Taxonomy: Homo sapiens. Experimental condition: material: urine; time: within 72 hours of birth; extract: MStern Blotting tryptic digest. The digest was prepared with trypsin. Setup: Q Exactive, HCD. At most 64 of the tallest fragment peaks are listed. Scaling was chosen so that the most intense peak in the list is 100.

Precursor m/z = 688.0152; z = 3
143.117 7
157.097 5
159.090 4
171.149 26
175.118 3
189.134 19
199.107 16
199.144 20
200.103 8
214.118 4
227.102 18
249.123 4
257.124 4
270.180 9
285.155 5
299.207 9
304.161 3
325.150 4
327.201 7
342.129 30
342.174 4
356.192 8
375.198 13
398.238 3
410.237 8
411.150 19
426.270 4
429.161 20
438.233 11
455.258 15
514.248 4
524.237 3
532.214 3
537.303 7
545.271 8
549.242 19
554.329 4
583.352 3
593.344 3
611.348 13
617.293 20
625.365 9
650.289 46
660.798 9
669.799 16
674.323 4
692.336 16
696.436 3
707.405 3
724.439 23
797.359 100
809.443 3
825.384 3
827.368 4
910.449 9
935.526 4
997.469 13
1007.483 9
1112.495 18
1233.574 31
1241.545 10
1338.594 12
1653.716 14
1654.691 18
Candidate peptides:
1) VVAQGVGIPEDSIFTMAD[+57.0215]R	70%
2) VVAQGVGIPEDSIFTM[+57.0215]ADR	5%
3) something else	25%
The peaks do not settle the modification site.
Ions assigned, assuming the first:
143.117 7 ?
157.097 5 internal-GV
159.090 4 ?
171.149 26 a(2)
175.118 3 y(1)
189.134 19 ?
199.107 16 internal-PE-CO
199.144 20 b(2)
200.103 8 internal-AQ
214.118 4 internal-GVG
227.102 18 internal-PE
249.123 4 internal-FT
257.124 4 internal-AQG
270.180 9 b(3)
285.155 5 internal-QGV
299.207 9 ?
304.161 3 ?
325.150 4 ?
327.201 7 internal-GVGI
342.129 30 internal-PED
342.174 4 internal-QGVG
356.192 8 internal-VAQG
375.198 13 ?
398.238 3 b(4)
410.237 8 ?
411.150 19 ?
426.270 4 ?
429.161 20 internal-PEDS
438.233 11 b(5)-NH3
455.258 15 b(5)
514.248 4 ?
524.237 3 ?
532.214 3 y(4)-NH3
537.303 7 b(6)-NH3
545.271 8 ?
549.242 19 y(4)
554.329 4 b(6)
583.352 3 a(7)
593.344 3 b(7)-H2O
611.348 13 b(7)
617.293 20 ?
625.365 9 ?
650.289 46 y(5)
660.798 9 y(11)-H2O++
669.799 16 y(11)++
674.323 4 ?
692.336 16 ?
696.436 3 a(8)
707.405 3 b(8)-NH3
724.439 23 b(8)
797.359 100 y(6)
809.443 3 ?
825.384 3 ?
827.368 4 ?
910.449 9 y(7)
935.526 4 ?
997.469 13 y(8)
1007.483 9 ?
1112.495 18 y(9)
1233.574 31 ?
1241.545 10 y(10)
1338.594 12 y(11)
1653.716 14 ?
1654.691 18 ?